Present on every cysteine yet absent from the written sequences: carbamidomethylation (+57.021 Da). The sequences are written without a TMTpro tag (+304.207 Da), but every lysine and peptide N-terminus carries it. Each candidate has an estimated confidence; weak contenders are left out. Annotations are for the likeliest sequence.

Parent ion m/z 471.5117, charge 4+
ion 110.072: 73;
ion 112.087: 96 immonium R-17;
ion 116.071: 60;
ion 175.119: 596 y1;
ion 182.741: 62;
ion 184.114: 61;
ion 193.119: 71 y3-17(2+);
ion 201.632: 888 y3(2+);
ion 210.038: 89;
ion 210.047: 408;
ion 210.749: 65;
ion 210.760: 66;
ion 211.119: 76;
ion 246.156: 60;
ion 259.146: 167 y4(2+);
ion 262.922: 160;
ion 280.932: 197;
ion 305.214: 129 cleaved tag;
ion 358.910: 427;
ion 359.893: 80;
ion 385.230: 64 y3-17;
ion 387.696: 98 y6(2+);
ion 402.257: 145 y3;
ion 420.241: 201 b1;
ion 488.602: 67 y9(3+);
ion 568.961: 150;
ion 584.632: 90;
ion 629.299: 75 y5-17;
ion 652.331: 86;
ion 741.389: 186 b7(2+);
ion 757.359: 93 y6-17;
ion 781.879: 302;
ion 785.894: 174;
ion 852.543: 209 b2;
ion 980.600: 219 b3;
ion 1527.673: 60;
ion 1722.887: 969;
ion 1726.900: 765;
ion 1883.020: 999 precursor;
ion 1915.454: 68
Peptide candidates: {"DKQEQEDARR": "firm"}
PTMs: only the fixed ones | Precursor error: +1.2 ppm | Intensity explained: 49% | Backbone bonds with an ion: 7 of 9 | Protein match: Src substrate cortactin isoform X1 (CTTN, A0A9F2WD71) | Location: 379-388 | Protein's organism: Python bivittatus | Order taken from the database: Q5-E6, A8-R9

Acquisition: The sample under study is from Python bivittatus. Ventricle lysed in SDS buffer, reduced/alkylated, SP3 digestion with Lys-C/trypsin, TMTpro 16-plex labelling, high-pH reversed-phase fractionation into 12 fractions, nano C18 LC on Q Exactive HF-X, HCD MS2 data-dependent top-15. Proteins were digested with trypsin. Acquisition instrument: Q Exactive HF-X. Processing: isotope clusters collapsed and converted to charge 1; other peaks left as measured.